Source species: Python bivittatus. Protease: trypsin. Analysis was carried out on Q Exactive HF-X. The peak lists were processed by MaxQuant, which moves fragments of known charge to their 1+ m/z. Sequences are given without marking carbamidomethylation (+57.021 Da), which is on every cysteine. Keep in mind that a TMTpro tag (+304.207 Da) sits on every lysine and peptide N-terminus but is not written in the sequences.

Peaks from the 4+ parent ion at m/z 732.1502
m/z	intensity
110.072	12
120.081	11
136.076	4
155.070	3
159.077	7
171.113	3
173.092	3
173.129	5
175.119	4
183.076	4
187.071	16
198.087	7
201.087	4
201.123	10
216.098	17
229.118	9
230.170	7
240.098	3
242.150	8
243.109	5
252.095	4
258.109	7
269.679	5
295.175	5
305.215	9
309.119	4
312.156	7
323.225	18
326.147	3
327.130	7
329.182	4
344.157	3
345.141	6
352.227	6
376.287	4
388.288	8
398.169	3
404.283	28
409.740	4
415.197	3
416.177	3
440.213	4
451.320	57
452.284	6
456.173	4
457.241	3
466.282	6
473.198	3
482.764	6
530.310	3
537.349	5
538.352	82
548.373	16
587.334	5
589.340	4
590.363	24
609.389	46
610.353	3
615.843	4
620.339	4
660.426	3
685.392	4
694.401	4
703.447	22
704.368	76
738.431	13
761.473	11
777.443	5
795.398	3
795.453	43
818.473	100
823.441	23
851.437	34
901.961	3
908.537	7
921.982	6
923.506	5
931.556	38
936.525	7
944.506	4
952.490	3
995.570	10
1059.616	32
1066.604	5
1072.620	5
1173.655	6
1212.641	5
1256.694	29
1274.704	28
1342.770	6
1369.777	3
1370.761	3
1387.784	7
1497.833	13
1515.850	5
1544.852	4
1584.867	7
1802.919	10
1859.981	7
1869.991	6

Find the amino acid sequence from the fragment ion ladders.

The 4+ precursor ion, m/z 732.1502, has neutral mass 2924.572 Da.

y ions: C-terminus first, starting mass water plus a proton (19.018):
y1 451.320: +432.302 = K(+304.21)
y2 538.352: +87.032 = S
y3 609.389: +71.037 = A
y4 738.431: +129.042 = E
y5 795.453: +57.022 = G
y6 908.537: +113.084 = L/I
y7 995.570: +87.033 = S
y8 1066.604: +71.034 = A
Step from the final y ion to the whole peptide (MH+): 1858.97 = residues left unassigned

b ions read from the N-terminal end; the starting point is a proton (1.007):
b1 404.283: +403.276 = V with the terminal +304.21
b2 590.363: +186.080 = W
b3 703.447: +113.084 = L/I
b4 818.473: +115.026 = D
b5 931.556: +113.083 = L/I
b6 1059.616: +128.060 = Q
b7 1173.655: +114.039 = N
b8 1274.704: +101.049 = T
b9 1387.784: +113.080 = L/I
b10 1515.850: +128.066 = Q
b? 1859.981: +344.131 = residues left unassigned

These singly charged ions give only part of the sequence: VWLDLQNTLQ(344.131 Da)ASLGEASK. L is written for L/I.

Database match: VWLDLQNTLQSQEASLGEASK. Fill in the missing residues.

344.131: SQE, 344.133 by calculation
Peptide mass: 2924.574 Da (calculated).

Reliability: 99%
Fragment matches: 451.320 y1, 538.352 y2, 269.679 y2^2, 609.389 y3, 738.431 y4, 795.453 y5, 908.537 y6, 995.570 y7, 1066.604 y8, 404.283 b1, 590.363 b2, 703.447 b3, 818.473 b4, 931.556 b5, 1059.616 b6, 1173.655 b7, 1274.704 b8, 1387.784 b9, 1515.850 b10, 1859.981 b13, 777.443 y5-18, 1256.694 b8-18, 1369.777 b9-18, 1370.761 b9-17, 1497.833 b10-18, 1584.867 b11-18, 376.287 a1, 159.077 internal-AS, 171.113 internal-LG, 173.092 internal-EA-28, 173.129 internal-SL-28, 183.076 internal-EA-18, 187.071 internal-GE, 198.087 internal-NT-18, 201.087 internal-EA, 201.123 internal-SL, 216.098 internal-NT, 229.118 internal-LD, 240.098 internal-QE-18, 242.150 internal-LQ, 243.109 internal-QN, 258.109 internal-QE, 326.147 internal-QNT-18, 327.130 internal-SQE-18, 329.182 internal-NTL, 344.157 internal-QNT, 345.141 internal-SQE, 415.197 internal-WLD, 416.177 internal-SQEA, 457.241 internal-LQNT, 473.198 internal-QSQE, 305.215 tag ion